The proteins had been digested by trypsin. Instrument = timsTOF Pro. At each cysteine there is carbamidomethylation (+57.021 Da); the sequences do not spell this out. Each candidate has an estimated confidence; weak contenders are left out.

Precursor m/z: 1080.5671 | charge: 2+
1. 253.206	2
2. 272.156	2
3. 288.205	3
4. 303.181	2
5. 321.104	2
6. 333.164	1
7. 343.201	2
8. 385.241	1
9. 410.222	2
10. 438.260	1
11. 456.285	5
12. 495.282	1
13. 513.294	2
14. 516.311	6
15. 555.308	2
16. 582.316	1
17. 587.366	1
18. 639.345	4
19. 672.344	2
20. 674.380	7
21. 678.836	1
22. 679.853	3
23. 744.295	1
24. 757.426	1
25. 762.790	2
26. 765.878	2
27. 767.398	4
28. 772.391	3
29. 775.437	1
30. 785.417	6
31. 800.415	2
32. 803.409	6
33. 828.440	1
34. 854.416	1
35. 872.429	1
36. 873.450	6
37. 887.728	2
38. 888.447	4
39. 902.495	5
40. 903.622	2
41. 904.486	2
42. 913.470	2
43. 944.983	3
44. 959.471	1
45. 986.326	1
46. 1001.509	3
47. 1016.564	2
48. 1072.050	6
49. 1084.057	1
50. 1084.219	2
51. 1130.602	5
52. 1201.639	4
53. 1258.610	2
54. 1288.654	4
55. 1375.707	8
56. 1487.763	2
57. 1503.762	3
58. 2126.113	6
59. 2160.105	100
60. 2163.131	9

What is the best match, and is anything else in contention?
TGLIAGSGGASSADIVESADILR
Confidence in the match: near certain, 99%

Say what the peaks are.
272.156 b3, 288.205 y2, 385.241 b4, 456.285 b5, 513.294 b6, 516.311 y4, 582.316 b7-H2O, 639.345 b8-H2O, 674.380 y6, 679.853 y13-NH3 2+, 767.398 b10-H2O, 772.391 y16-NH3 2+, 785.417 b10, 888.447 y19 2+, 902.495 y8, 944.983 y20 2+, 959.471 b12, 1001.509 y21 2+, 1072.050 precursor-NH3 2+, 1130.602 y10, 1201.639 y11, 1258.610 b15, 1288.654 y12, 1375.707 y13, 1503.762 y15, 2160.105 precursor

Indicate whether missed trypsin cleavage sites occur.
The peptide contains none.

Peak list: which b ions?
b3, b4, b5, b6, b10, b12 and b15.